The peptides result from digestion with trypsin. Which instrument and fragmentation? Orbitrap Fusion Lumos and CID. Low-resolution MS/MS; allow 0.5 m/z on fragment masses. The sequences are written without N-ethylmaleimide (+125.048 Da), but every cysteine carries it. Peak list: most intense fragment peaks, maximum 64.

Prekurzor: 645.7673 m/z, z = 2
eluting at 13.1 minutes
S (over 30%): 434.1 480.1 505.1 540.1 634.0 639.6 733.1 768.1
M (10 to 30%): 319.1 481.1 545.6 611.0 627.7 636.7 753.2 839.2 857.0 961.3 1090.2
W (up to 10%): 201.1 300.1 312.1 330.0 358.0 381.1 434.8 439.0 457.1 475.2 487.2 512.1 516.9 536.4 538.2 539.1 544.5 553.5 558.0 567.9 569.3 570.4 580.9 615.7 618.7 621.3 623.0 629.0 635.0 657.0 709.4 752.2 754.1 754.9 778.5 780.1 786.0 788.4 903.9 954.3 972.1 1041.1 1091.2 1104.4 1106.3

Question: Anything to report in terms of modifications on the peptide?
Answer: Negative.

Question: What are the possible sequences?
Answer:
1) EAECVEADSGR: 0.99

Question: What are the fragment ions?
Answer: 319.1 [y3] | 434.1 [y4] | 505.1 [y5] | 634.0 [y6] | 733.1 [y7] | 961.3 [y8] | 1090.2 [y9] | 545.6 [y9²⁺] | 330.0 [b3] | 558.0 [b4] | 657.0 [b5] | 786.0 [b6] | 857.0 [b7] | 972.1 [b8] | 487.2 [y5-H2O] | 358.0 [y7-H2O²⁺] | 540.1 [b4-H2O] | 768.1 [b6-H2O] | 839.2 [b7-H2O] | 954.3 [b8-H2O] | 1041.1 [b9-H2O] | 629.0 [a5] | 636.7 [precursor-H2O²⁺] | 635.0 [y6 isotope] | 1091.2 [y9 isotope]

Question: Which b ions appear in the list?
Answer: b3, b4, b5, b6, b7 and b8.

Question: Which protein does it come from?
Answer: Keratin, type II cuticular Hb1 (Krt81, Q9ERE2), residues 165 to 175; the same sequence is also encoded elsewhere (other genes: 4).